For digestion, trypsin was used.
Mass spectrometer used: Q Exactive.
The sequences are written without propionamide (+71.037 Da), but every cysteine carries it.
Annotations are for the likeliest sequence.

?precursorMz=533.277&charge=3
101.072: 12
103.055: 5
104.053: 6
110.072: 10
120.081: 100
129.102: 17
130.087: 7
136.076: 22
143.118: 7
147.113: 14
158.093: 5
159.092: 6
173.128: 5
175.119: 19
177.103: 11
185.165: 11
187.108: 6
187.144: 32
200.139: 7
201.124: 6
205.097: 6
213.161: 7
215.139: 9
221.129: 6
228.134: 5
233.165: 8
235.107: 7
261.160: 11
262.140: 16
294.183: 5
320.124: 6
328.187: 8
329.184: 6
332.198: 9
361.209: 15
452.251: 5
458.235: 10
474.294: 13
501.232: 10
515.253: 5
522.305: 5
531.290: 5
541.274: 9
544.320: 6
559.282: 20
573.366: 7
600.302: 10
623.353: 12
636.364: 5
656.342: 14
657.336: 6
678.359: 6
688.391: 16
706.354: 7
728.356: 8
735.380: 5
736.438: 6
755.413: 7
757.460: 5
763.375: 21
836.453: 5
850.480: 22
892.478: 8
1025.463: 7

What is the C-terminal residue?
Lysine, written K.

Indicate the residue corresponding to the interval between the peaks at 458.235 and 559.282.
The separation is 101.047, consistent with threonine (T) at residue mass 101.048.

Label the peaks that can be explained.
120.081 = immonium F | 129.102 = y1-H2O | 130.087 = y1-NH3 | 147.113 = y1 | 262.140 = y2 | 320.124 = int(GFD) | 328.187 = int(DVI) | 361.209 = y3 | 458.235 = b4 | 474.294 = y4 | 531.290 = a5 | 541.274 = b5-H2O | 559.282 = b5 | 573.366 = y5 | 678.359 = a6 | 688.391 = y6 | 706.354 = b6 | 735.380 = a7 | 763.375 = b7 | 892.478 = y8 | 1025.463 = b9

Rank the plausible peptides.
TRAETFGFDVIVDK (confidence 90%)

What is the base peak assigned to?
The signal at m/z 120.081 corresponds to immonium F, namely the immonium ion of phenylalanine.

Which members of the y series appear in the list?
y1, y2, y3, y4, y5, y6 and y8.